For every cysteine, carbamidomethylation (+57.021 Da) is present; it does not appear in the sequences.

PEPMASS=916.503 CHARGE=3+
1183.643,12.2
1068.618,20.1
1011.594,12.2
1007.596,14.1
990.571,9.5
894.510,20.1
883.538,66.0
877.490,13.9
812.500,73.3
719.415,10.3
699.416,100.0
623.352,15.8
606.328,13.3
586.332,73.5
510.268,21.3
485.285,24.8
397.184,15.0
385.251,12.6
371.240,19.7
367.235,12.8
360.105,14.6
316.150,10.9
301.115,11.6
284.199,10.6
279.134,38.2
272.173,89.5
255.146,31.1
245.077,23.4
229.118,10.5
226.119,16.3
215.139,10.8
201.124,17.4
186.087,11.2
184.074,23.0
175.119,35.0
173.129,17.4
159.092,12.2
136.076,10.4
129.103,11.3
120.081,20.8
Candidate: IGLTPQGNLLLSIDEDGQAILTNVPR
How sure: 0.99
Competing matches: n/a
Modified residues: none | Molecular formula: C120H203N33O40 | Protein: Periodic tryptophan protein 2 homolog (B18D24.40, Q9C270) | Location: 61-86 | Stretches of unproven order: I1-L3, P5-L9, L11-E15
Matched peaks:
* 173.129 = LS-CO internal
* 175.119 = y1
* 186.087 = QG internal
* 201.124 = LS internal
* 215.139 = LT internal
* 226.119 = PQ internal
* 229.118 = ID internal
* 245.077 = DE internal
* 255.146 = y2-NH3
* 272.173 = y2
* 284.199 = b3
* 301.115 = DGQ internal
* 316.150 = SID internal
* 360.105 = DED internal
* 367.235 = b4-H2O
* 371.240 = y3
* 385.251 = b4
* 397.184 = PQGN internal
* 485.285 = y4
* 510.268 = PQGNL internal
* 586.332 = y5
* 623.352 = PQGNLL internal
* 699.416 = y6
* 812.500 = y7
* 877.490 = b9-NH3
* 883.538 = y8
* 894.510 = b9
* 990.571 = b10-NH3
* 1007.596 = b10
* 1011.594 = y9
* 1068.618 = y10
* 1183.643 = y11

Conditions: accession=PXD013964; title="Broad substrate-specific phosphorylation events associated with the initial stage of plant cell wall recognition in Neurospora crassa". The sample analysed here came from Neurospora crassa. Recorded for this sample: strain: FGSC 2489; genotype: wild type; medium: Vogel's salts, pre-grown on 2% sucrose; treatment: D-galacturonic acid + L-rhamnose; dose: 1 mM each; time: 2 minute. Digestion protease: trypsin. Measurements were performed with Q Exactive as the instrument.